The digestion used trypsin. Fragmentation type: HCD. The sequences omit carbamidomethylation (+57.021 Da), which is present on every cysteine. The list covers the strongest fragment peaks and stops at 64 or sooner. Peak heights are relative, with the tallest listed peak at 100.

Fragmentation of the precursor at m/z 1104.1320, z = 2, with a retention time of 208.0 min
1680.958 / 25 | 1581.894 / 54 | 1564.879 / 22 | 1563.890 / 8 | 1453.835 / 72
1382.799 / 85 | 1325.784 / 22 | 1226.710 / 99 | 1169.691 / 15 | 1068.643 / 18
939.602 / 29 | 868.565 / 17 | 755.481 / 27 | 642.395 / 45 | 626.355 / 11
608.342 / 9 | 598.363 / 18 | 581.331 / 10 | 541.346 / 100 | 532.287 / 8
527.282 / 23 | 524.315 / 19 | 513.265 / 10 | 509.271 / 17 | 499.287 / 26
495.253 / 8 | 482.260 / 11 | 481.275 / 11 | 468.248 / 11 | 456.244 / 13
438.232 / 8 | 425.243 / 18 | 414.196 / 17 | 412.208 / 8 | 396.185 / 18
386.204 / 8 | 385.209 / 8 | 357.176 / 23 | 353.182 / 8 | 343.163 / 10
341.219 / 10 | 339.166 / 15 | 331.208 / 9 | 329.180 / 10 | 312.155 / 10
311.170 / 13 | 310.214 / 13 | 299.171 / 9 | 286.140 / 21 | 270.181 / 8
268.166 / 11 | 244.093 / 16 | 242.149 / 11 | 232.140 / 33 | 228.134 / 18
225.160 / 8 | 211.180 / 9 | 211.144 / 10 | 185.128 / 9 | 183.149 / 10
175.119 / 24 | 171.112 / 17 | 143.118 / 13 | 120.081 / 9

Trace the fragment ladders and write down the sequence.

A precursor at m/z 1104.1320 with charge 2+ means a neutral mass of 2206.249 Da.

y series, C-terminal residue first, counted from water plus a proton (19.018):
y1 175.119: +156.101 = R
y2 232.140: +57.021 = G
y3 331.208: +99.068 = V
y5 541.346: +210.138 = perhaps L/I + P (order unknown)
y6 642.395: +101.049 = T
y7 755.481: +113.086 = L/I
y8 868.565: +113.084 = L/I
y9 939.602: +71.037 = A
y10 1068.643: +129.041 = E
y11 1169.691: +101.048 = T
y12 1226.710: +57.019 = G
y13 1325.784: +99.074 = V
y14 1382.799: +57.015 = G
y15 1453.835: +71.036 = A
y16 1581.894: +128.059 = Q
y17 1680.958: +99.064 = V
From the final y ion to the whole peptide (MH+): 526.30 = a stretch that the mass alone does not identify

b ladder from the N-terminus, baseline proton = 1.007:
b2 171.112: +170.105 = perhaps A + V, or G + L/I (order unknown)
b3 242.149: +71.037 = A
b4 357.176: +115.027 = D
b5 414.196: +57.020 = G
b6 527.282: +113.086 = L/I
b7 626.355: +99.073 = V

Reading, N- to C-terminus: (170.105 Da)ADGLVQAGVGTEALLT(210.138 Da)VGR (unresolved stretches are given as masses). I and L are not distinguished.

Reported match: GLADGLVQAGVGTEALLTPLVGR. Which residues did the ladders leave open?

- GL: calculated 170.106, observed 170.105
- PL: calculated 210.137, observed 210.138
Peptide mass: 2206.232 Da (calculated).

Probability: 90%
Matched peaks: y5 = 541.346 | y12 = 1226.710 | y14 = 1382.799 | y15 = 1453.835 | y16 = 1581.894 | y6 = 642.395 | y2 = 232.140 | y9 = 939.602 | y7 = 755.481 | a6 = 499.287 | y17 = 1680.958 | y1 = 175.119 | b6 = 527.282 | b4 = 357.176 | y16-NH3 = 1564.879 | y13 = 1325.784 | internal DGL = 286.140 | y5-NH3 = 524.315 | internal VQ = 228.134 | y10 = 1068.643 | b5-H2O = 396.185 | y8 = 868.565 | b2 = 171.112 | b5 = 414.196 | b6-H2O = 509.271 | internal ADG = 244.093 | b4-H2O = 339.166 | y11 = 1169.691 | a2 = 143.118 | internal PLV = 310.214 | b7 = 626.355 | b3 = 242.149 | internal PL = 211.144 | internal PL-CO = 183.149 | internal LVQ = 341.219 | a4 = 329.180 | y3 = 331.208 | internal LA = 185.128 | internal VQA = 299.171 | b7-H2O = 608.342 | a5 = 386.204 | internal GLV = 270.181 | internal DGLV = 385.209 | y16-H2O = 1563.890